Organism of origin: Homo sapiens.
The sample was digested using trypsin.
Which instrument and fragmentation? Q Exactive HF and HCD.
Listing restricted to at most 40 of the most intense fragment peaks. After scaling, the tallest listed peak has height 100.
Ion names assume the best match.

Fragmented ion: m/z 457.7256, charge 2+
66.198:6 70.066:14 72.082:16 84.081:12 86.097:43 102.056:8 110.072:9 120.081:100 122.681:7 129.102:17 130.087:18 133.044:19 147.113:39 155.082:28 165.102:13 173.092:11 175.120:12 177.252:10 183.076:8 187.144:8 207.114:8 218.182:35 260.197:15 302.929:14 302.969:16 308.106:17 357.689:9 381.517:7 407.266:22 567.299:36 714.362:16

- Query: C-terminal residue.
  K = lysine.

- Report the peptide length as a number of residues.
  Peptide length = 7 residues.

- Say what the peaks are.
  147.113,y1 +K
260.197,y2 +L
407.266,y3 +F
567.299,y4 +C(+57.02)
714.362,y5 +F
357.689,y5^2
129.102,y1-H2O
130.087,y1-NH3
183.076,b2-H2O
102.056,a1
173.092,a2
308.106,int(FC(+57.02))
84.081,imm. K-NH3
86.097,imm. L/I
120.081,imm. F
133.044,imm. C(cam)

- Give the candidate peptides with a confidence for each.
  EAFC(+57.02)FLK, confident

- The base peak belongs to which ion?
  m/z: 120.081 | Ion: imm. F | Description: the immonium ion of phenylalanine